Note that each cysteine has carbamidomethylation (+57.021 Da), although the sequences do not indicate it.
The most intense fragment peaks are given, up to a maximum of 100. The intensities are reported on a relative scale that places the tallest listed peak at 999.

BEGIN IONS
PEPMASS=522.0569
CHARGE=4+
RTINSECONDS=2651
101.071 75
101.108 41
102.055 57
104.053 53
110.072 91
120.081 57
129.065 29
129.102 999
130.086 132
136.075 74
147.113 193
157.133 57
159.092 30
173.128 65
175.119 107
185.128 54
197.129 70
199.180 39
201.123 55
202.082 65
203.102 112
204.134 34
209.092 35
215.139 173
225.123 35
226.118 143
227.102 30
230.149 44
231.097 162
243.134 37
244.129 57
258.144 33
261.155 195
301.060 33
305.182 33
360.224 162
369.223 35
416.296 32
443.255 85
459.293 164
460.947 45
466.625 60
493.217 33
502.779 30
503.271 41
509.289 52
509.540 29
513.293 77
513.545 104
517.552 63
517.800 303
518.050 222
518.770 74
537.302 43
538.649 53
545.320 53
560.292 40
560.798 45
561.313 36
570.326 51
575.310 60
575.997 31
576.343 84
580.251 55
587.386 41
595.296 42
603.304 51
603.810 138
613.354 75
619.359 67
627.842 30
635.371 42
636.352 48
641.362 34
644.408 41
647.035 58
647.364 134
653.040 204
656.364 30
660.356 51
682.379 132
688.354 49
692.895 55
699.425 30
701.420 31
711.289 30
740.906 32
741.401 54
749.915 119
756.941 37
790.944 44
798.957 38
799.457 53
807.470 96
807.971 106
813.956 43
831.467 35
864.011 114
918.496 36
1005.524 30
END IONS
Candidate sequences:
1) KTEITDKLRGEINKVVNK	0.99
Mods: none; Formula: C90H161N27O29; Calculated monoisotopic mass: 2084.1954 Da; Error: +1.5 ppm; Backbone bonds with an ion: 13 of 17; Protein match: RuvB-like 1 (RUVBL1, Q9Y265); Residues: 268-285; Protein's organism: Homo sapiens; Measured neutral mass: 2084.198 Da
Annotation: 101.108 -> a1; 102.055 -> imm E; 129.102 -> y1-H2O; 130.086 -> y1-NH3; 147.113 -> y1; 230.149 -> b2; 244.129 -> y2-NH3; 261.155 -> y2; 360.224 -> y3; 459.293 -> y4; 466.625 -> y12^3+; 517.552 -> precursor-H2O^4+; 517.800 -> precursor-NH3^4+; 518.050 -> precursor-NH3^4+ iso1; 538.649 -> y14^3+; 570.326 -> y10-NH3^2+; 575.997 -> b15^3+; 576.343 -> y15^3+; 587.386 -> y5; 619.359 -> y16^3+; 627.842 -> b11-NH3^2+; 636.352 -> b11^2+; 647.035 -> b17^3+; 653.040 -> y17^3+; 660.356 -> a6; 688.354 -> b6; 692.895 -> b12^2+; 699.425 -> y12^2+; 701.420 -> y6; 740.906 -> b13-H2O^2+; 741.401 -> b13-NH3^2+; 749.915 -> b13^2+; 756.941 -> y13^2+; 798.957 -> y14-NH3^2+; 799.457 -> y14-NH3^2+ iso1; 807.470 -> y14^2+; 807.971 -> y14^2+ iso1; 813.956 -> b14^2+; 864.011 -> y15^2+

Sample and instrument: The sample was obtained from Homo sapiens. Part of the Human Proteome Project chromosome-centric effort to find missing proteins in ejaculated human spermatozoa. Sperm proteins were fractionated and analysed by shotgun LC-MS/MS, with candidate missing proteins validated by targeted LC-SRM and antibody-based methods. Sample details: material: ejaculated spermatozoa. The sample was digested using trypsin. Precursors were fragmented using HCD.